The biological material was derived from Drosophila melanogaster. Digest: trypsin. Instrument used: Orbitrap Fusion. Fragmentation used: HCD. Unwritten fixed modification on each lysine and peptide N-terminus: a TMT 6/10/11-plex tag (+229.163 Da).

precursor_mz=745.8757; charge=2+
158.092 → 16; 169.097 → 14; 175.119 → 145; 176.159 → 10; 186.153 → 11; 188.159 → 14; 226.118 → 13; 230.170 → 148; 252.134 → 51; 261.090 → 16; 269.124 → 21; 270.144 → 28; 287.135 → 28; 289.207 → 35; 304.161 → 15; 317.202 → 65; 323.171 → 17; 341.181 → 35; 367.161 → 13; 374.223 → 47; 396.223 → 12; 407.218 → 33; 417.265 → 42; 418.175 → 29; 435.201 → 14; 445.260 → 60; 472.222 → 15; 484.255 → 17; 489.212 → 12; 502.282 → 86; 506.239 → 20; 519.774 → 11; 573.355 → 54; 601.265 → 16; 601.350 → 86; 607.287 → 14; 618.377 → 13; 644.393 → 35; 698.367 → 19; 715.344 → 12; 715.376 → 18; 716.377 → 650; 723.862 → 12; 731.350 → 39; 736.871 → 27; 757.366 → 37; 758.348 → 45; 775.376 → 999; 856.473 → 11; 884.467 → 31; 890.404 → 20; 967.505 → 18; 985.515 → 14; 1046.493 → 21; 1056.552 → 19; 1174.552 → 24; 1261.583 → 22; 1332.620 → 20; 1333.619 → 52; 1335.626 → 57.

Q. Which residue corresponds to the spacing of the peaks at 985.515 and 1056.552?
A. Observed difference: 71.037. Matching residue: alanine (A). Residue mass: 71.037.

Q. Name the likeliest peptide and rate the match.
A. SGAGVDPATAMER (confidence 99%)

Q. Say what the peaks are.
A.
y7	775.38
b6	716.38
cleaved tag	230.17
y1	175.12
b5	601.35
b4	502.28
b1	317.20
b3	445.26
a5	573.36
internal-PAT-H2O	252.13
b2	374.22
y7-NH3	758.35
a3	417.27
y7-H2O	757.37
a1	289.21
internal-PATA	341.18
b8	884.47
y3-NH3	418.18
y2-NH3	287.14
internal-PAT	270.14
prec-H2O^2	736.87
y12	1174.55
y10	1046.49
y4	506.24
y8	890.40
b10	1056.55
b6-H2O	698.37
b9-H2O	967.51
y1-NH3	158.09
internal-ME	261.09
internal-PATAME	601.27
internal-PATAM	472.22
y2	304.16
b9	985.52
internal-PA	169.10
y3	435.20
y5	607.29
y4-NH3	489.21
a8	856.47

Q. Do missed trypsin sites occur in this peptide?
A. None were missed.